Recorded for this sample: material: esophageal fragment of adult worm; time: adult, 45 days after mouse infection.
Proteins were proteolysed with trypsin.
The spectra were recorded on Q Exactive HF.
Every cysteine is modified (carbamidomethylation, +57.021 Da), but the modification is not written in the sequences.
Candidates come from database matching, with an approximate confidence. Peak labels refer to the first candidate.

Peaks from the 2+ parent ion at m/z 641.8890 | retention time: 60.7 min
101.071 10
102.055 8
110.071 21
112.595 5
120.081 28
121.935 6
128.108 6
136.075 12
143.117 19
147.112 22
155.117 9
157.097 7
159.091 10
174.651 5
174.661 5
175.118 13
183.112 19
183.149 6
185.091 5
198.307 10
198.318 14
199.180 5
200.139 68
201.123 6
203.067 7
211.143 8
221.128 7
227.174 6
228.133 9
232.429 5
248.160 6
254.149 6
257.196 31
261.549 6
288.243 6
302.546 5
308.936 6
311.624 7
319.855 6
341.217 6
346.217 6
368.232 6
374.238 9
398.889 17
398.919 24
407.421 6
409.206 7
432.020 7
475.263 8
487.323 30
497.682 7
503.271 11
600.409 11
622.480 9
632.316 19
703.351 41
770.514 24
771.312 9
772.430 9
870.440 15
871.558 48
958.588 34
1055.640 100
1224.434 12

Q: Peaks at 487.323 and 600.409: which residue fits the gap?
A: The residue matching the gap of 113.086 is leucine or isoleucine (L/I), residue mass 113.084.

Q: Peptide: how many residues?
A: 13 amino acid residues.

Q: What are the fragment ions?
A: 1055.640 y11; 200.139 a2; 871.558 y9; 958.588 y10; 487.323 y5; 770.514 y8; 147.112 y1; 600.409 y6; 374.238 y4; 228.133 b2; 341.217 int ILGG

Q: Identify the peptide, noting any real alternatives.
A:
* NLPSTGLILGGIK | 0.99